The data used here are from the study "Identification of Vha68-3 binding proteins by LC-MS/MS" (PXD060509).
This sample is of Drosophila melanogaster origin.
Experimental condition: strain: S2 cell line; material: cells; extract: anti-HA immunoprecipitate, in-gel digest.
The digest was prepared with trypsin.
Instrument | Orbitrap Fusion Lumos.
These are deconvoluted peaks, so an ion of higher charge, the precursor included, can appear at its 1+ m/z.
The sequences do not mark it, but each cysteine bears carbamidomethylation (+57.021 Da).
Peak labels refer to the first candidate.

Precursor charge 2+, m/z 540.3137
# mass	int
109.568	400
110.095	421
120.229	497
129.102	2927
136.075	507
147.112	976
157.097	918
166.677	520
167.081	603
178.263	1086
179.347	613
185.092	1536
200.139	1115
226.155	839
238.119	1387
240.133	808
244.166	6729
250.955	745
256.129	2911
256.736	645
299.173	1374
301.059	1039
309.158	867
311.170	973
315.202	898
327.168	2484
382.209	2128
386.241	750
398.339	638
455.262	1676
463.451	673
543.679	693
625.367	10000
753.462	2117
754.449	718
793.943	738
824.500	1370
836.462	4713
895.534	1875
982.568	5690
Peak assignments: 625.367 y7 | 244.166 y2 | 982.568 y11 | 836.462 b10 | 129.102 y1-18 | 256.129 b3 | 327.168 b4 | 382.209 internal-PAAAA | 753.462 y8 | 895.534 y10 | 455.262 b5 | 185.092 b2 | 238.119 b3-18 | 299.173 a4 | 824.500 y9 | 200.139 internal-AK | 147.112 y1 | 311.170 internal-PAAA | 157.097 a2 | 315.202 y3 | 309.158 b4-18 | 226.155 y2-18 | 240.133 internal-PAA | 386.241 y4 | 167.081 b2-18
Potential peptides:
- PSAAKPAAAAPK | 99%
Mods: none
Elemental formula: C48H82N14O14
Calculated mass: 1078.6135 Da
Protein's organism: Drosophila melanogaster
Precursor neutral mass: 1078.613 Da
Peptide ends: one end was not made by the enzyme
Order not shown by the fragments: P6-A8